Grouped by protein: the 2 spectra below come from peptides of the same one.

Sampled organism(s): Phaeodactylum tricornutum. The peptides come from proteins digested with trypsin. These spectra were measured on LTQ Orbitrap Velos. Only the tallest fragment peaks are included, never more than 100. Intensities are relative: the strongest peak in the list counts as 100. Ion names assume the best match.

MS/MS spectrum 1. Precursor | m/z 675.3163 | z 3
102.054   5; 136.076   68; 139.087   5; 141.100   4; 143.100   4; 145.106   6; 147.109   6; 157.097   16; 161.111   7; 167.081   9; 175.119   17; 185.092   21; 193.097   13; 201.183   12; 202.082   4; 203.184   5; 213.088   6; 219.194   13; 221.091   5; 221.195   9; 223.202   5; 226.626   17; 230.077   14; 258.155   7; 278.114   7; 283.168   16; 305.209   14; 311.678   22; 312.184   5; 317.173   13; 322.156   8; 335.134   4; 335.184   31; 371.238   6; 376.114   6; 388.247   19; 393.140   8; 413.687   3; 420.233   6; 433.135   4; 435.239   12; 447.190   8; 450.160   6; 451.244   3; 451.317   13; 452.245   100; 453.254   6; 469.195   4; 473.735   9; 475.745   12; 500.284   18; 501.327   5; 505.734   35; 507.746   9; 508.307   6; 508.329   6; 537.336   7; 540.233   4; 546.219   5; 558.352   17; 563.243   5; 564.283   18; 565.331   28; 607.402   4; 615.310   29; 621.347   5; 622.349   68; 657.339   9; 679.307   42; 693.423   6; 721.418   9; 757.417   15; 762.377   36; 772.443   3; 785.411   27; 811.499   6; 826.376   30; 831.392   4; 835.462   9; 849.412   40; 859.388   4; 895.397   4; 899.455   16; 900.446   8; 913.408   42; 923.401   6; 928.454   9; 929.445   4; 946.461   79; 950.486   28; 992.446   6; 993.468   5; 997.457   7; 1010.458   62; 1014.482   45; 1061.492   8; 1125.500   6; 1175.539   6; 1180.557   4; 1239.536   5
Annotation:
102.05 → immonium E
136.08 → immonium Y
157.10 → internal PS-CO
167.08 → internal PS-H2O
175.12 → y1
185.09 → internal PS
193.10 → internal GY-CO
202.08 → internal ND-CO
213.09 → internal DP
221.09 → internal GY
230.08 → internal ND
258.16 → y2-CH4SO
278.11 → internal YN
322.16 → y2
335.13 → internal GYN
371.24 → y3-CH4SO
393.14 → internal YND
413.69 → y6++
435.24 → y3
447.19 → internal DPSF
450.16 → internal GYND
452.25 → b1
473.74 → y8-CH4SO++
500.28 → y4-CH4SO
505.73 → y8++
537.34 → a2
558.35 → b3-CH4SO
563.24 → y9++
564.28 → y4
565.33 → b2
615.31 → y5-CH4SO
622.35 → b3
679.31 → y5
721.42 → b4-CH4SO
757.42 → a4
762.38 → y6-CH4SO
785.41 → b4
826.38 → y6
835.46 → b5-CH4SO
849.41 → y7-CH4SO
895.40 → y7-H2O
899.46 → b5
913.41 → y7
946.46 → y8-CH4SO
950.49 → b6-CH4SO
992.45 → y8-H2O
997.46 → b6-NH3
1010.46 → y8
1014.48 → b6
1061.49 → y9-CH4SO
1125.50 → y9
1175.54 → y10-CH4SO
1180.56 → b8-H2O
1239.54 → y10
Match: [iTRAQ8plex]-M[Oxidation]LGYNDPSFDELM[Oxidation]R
How sure: very strong
Lower-ranked matches: none in contention

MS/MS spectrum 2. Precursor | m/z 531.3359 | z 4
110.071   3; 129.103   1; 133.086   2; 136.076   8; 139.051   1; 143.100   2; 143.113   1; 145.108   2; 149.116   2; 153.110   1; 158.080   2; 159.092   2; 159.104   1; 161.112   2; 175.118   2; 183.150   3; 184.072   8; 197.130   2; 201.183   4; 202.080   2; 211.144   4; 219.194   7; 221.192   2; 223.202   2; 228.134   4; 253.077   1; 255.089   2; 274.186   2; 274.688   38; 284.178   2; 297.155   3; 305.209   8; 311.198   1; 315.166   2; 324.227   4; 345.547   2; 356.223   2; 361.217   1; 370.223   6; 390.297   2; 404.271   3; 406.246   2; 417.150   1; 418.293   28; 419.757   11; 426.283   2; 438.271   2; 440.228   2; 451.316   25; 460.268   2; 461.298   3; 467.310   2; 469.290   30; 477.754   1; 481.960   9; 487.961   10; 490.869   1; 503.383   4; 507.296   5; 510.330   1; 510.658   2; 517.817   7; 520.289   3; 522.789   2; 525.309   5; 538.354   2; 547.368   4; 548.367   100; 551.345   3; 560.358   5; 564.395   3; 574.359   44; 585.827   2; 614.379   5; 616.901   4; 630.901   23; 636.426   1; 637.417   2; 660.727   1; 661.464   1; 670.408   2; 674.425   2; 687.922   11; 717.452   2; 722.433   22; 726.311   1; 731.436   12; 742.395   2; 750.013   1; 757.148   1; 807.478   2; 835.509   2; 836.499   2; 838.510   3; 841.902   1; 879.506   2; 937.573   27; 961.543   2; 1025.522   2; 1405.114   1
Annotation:
110.07 → immonium H
183.15 → internal PL-CO
184.07 → internal NS-H2O
202.08 → internal NS
211.14 → internal PL
228.13 → internal LN
274.69 → y2++
297.16 → internal LNS-H2O
305.21 → tag ion
315.17 → internal LNS
324.23 → internal PLL
361.22 → b4-H2O++
370.22 → b4++
390.30 → a1
418.29 → b1
419.76 → b5++
438.27 → internal PLLN
451.32 → y1
469.29 → b6++
517.82 → b7++
520.29 → internal PSHVV
548.37 → y2
574.36 → b8++
630.90 → b9++
687.92 → b10++
722.43 → b11-H2O++
731.44 → b11++
836.50 → b13++
838.51 → b5
937.57 → b6
Match: [iTRAQ8plex]-LPSHVVPLLNSLPK[iTRAQ8plex]
How sure: very strong
Lower-ranked matches: none in contention

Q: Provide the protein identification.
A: Citrate synthase (PHATRDRAFT_30145, B7G9P5).

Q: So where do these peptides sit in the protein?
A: LPSHVVPLLNSLPK (154-167), MLGYNDPSFDELMR (248-261).

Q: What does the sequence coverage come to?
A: Covered residues: 28/471 (6%).